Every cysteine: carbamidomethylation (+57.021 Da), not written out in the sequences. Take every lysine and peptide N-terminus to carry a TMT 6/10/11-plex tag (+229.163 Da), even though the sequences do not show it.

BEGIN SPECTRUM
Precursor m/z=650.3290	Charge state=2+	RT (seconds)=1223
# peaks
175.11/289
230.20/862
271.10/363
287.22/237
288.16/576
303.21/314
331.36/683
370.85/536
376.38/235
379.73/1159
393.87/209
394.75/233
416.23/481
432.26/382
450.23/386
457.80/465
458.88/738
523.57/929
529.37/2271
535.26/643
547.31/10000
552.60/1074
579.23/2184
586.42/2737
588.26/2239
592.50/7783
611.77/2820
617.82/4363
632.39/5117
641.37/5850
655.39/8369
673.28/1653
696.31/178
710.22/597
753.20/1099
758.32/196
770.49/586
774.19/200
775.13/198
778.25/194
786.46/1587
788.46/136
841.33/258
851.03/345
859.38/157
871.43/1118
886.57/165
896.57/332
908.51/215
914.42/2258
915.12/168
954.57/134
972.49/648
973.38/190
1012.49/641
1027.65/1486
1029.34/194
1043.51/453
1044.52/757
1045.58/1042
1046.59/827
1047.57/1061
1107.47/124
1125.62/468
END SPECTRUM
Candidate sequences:
1. TTDGS(ph)LQIR (prob. 99%)
Elemental formula: C48[13C]4H92N14[15N]O21P
Source protein: Fragile X messenger ribonucleoprotein 1 (FMR1, Q06787)
Precursor neutral mass: 1298.643 Da
Order taken from the database: G4-L6
Identified fragments: 175.11 y1 | 271.10 y2-NH3 | 288.16 y2 | 303.21 a1 | 331.36 b1 | 416.23 y3 | 432.26 b2 | 529.37 y4 or b3-H2O | 547.31 b3 | 586.42 b4-H2O | 641.37 parent-H2O²⁺ | 655.39 y6-H3PO4 | 673.28 b5-H3PO4 | 753.20 y6 or b5-H2O | 770.49 y7-H3PO4 | 786.46 b6-H3PO4 | 871.43 y8-H3PO4 | 914.42 b7-H3PO4 | 1012.49 b7 | 1027.65 b8-H3PO4 | 1125.62 b8

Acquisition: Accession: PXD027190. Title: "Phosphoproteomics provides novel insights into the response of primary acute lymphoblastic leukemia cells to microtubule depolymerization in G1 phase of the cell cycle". Species of origin: Homo sapiens. Sample details: strain: ALL-5 primary acute lymphoblastic leukemia cells; material: cells (G1 phase, elutriated); health: acute lymphoblastic leukemia; medium: Iscove's Modified Dulbecco's Medium with supplements; extract: phosphopeptide enriched (TiO2 and Fe-NTA). Digestion of the proteins employed trypsin. The experiment used Orbitrap Fusion Lumos as its mass spectrometer. Low-resolution MS/MS; allow 0.5 m/z on fragment masses.